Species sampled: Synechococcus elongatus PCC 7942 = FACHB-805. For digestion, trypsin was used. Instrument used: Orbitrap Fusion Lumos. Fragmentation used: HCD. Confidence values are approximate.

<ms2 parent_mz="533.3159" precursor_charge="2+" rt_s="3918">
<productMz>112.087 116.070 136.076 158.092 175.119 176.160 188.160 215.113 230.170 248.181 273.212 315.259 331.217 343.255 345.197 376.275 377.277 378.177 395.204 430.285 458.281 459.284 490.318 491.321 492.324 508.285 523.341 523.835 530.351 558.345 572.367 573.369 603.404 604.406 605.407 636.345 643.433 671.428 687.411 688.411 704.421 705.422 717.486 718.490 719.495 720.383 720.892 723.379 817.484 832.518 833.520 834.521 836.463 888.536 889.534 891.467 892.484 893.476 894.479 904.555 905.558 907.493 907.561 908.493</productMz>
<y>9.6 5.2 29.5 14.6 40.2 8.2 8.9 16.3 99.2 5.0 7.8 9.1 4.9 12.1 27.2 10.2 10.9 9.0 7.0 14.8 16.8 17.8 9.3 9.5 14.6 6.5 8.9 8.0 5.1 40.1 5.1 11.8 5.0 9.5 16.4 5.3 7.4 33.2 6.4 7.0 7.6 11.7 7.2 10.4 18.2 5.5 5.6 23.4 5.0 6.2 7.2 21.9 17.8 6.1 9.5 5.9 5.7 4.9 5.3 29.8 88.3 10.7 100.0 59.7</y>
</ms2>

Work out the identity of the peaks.
imm R-NH3 (112.087) | imm Y (136.076) | y1-NH3+ (158.092) | y1+ (175.119) | y2-NH3+ (215.113) | cleaved tag (230.170) | a1+ (315.259) | b1+ (343.255) | y3-NH3+ (378.177) | y3+ (395.204) | b2+ (430.285) | y4+ (508.285) | a3+ (530.351) | b3+ (558.345) | y5+ (636.345) | a4+ (643.433) | b4+ (671.428) | y6+ (723.379)

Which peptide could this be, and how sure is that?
{"[TMT6plex]-LSQLYGR": "99%"}

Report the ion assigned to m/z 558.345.
The signal at m/z 558.345 is annotated b3+: the first 3 residues (LSQ), charge 1+.